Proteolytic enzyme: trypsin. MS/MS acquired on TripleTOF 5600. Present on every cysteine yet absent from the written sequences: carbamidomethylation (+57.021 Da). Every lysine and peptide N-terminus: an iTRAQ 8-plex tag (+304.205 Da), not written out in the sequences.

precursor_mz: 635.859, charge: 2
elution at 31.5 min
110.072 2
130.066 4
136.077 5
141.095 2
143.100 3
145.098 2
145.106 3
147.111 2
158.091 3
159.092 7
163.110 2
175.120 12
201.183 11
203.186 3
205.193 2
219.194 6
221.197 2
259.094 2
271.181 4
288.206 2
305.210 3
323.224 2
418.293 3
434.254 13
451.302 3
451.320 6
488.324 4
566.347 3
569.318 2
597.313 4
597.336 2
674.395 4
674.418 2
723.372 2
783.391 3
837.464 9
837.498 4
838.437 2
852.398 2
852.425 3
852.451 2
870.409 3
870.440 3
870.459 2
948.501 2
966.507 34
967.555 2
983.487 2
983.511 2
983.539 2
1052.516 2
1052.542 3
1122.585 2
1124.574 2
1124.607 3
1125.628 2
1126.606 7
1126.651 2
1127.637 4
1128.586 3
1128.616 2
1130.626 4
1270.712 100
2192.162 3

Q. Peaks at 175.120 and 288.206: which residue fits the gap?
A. Observed difference: 113.086. Matching residue: leucine or isoleucine (L/I). Residue mass: 113.084.

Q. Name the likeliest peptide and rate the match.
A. {"EYWSLLR": "99%"}

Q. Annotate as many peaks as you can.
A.
immonium Y: 136.077
y1-NH3: 158.091
immonium W: 159.092
y1: 175.120
y2-NH3: 271.181
y2: 288.206
b1: 434.254
y4: 488.324
a2: 569.318
b2: 597.313
y5: 674.395
b3: 783.391
y6: 837.464
b4-H2O: 852.425
b4: 870.440
b5: 983.511
prec: 1270.712

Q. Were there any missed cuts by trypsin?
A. Count: 0.

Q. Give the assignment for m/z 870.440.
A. The ion b4 gives the peak at m/z 870.440; it corresponds to the first 4 residues (EYWS), charge 1+.

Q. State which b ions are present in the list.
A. b1, b2, b3, b4 and b5.

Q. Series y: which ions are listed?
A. y1, y2, y4, y5 and y6.